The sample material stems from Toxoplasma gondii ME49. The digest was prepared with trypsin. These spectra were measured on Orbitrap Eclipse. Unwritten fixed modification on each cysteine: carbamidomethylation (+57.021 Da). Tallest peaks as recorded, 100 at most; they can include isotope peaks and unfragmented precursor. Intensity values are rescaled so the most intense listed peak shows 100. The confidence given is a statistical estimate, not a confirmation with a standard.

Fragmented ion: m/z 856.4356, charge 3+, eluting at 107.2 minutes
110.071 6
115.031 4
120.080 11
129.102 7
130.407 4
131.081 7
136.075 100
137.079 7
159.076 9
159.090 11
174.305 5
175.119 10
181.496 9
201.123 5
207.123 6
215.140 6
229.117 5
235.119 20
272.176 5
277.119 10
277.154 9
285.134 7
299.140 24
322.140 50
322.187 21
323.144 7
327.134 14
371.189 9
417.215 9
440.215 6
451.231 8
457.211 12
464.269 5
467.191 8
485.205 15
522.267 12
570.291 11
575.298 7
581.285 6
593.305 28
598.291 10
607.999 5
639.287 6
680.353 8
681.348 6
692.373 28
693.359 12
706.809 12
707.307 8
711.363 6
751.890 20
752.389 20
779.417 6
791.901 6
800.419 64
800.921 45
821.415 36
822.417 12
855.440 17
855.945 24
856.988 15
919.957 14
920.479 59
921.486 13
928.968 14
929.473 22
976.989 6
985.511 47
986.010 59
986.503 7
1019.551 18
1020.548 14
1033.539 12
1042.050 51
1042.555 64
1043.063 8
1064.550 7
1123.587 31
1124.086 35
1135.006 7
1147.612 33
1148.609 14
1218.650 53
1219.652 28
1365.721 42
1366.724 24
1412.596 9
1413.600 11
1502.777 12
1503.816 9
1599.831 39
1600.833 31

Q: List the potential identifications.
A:
1. SAYYLLEQPHFAQVVEVAAEFR, 99%

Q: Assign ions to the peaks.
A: imm. Y = 136.075; y14^2 = 800.419; y18^2 13C = 1042.555; y17^2 13C = 986.010; y8 = 920.479; y11 = 1218.650; y18^2 = 1042.050; b3 = 322.140; y17^2 = 985.511; y14^2 13C = 800.921; y12 = 1365.721; y14 = 1599.831; y7 = 821.415; y19^2 13C = 1124.086; y10 = 1147.612; y14 13C = 1600.833; y19^2 = 1123.587; y11 13C = 1219.652; y6 = 692.373; y5 = 593.305; int. YY-28 = 299.140; y12 13C = 1366.724; y16^2 13C = 929.473; y2 = 322.187; y13^2 13C = 752.389; y13^2 = 751.890; int. PH = 235.119; y9 = 1019.551; b4 = 485.205; int. YY = 327.134; y16^2 = 928.968; y16-18^2 = 919.957; y9 13C = 1020.548; y10 13C = 1148.609; y8 13C = 921.486; y18-17^2 = 1033.539; y4 = 522.267; b6-18 = 693.359; y13 = 1502.777; y7 13C = 822.417; a4 = 457.211; imm. F = 120.080; a5 = 570.291; y1 = 175.119; b5 = 598.291; int. EF = 277.119; b2 = 159.076; int. YL = 277.154; y3 = 451.231; b4-18 = 467.191; y18^2 13C2 = 1043.063; int. PHFAQV = 680.353; y17^2 13C2 = 986.503; int. HF = 285.134; a2 = 131.081; y5-18 = 575.298; b3 13C = 323.144; imm. Y 13C = 137.079; y17-17^2 = 976.989; int. PH-28 = 207.123; int. YYL = 440.215; y14-17^2 = 791.901; imm. H = 110.071; int. PHFAQ = 581.285; int. VE = 229.117; int. VE-28 = 201.123

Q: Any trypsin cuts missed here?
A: None.

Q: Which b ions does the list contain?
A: b2, b3, b4 and b5.

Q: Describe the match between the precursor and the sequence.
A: The expected m/z is 856.4358, making the error -0.3 ppm.